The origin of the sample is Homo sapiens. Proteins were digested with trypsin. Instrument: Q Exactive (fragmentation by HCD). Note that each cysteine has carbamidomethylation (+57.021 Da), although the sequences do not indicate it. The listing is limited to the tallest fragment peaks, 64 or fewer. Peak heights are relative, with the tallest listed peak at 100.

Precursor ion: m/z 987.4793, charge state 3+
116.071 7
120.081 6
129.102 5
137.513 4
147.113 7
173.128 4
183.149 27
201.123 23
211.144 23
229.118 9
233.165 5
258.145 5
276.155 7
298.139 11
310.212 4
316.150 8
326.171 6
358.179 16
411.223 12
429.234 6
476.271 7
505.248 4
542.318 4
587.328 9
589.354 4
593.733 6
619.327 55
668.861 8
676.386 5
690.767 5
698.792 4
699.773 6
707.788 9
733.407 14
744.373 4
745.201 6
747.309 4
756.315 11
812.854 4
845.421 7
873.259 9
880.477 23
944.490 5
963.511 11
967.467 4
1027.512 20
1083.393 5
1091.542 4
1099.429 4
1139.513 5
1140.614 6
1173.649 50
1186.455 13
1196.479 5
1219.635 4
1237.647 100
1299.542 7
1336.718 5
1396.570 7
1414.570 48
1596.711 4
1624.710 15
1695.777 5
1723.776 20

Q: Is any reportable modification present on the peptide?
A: Yes. The peptide carries the following: oxidation on M18.

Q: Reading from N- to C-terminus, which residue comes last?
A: The residue is lysine (K).

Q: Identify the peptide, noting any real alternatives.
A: {"DISILQCHGDCDPLVPLM(ox)FGSLTVEK": "99%"}

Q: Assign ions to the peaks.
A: 120.081 (F immonium), 129.102 (y1-18), 147.113 (y1), 183.149 (internal PL-28), 201.123 (a2), 211.144 (internal PL), 229.118 (b2), 258.145 (y2-18), 276.155 (y2), 298.139 (b3-18), 310.212 (internal PLV), 316.150 (b3), 326.171 (internal DPL), 358.179 (internal PLM(ox)), 411.223 (b4-18), 429.234 (b4), 476.271 (y4), 505.248 (internal PLM(ox)F), 542.318 (b5), 587.328 (y11-64^2+), 589.354 (y5), 619.327 (y11^2+), 668.861 (y12^2+), 676.386 (y6), 707.788 (b12^2+), 733.407 (y7), 747.309 (b13-18^2+), 756.315 (b13^2+), 812.854 (b14^2+), 880.477 (y8), 963.511 (y9-64), 967.467 (b8), 1027.512 (y9), 1139.513 (b10), 1173.649 (y11-64), 1219.635 (y11-18), 1237.647 (y11), 1299.542 (b11), 1336.718 (y12), 1396.570 (b12-18), 1414.570 (b12), 1596.711 (a14), 1624.710 (b14), 1695.777 (a15), 1723.776 (b15)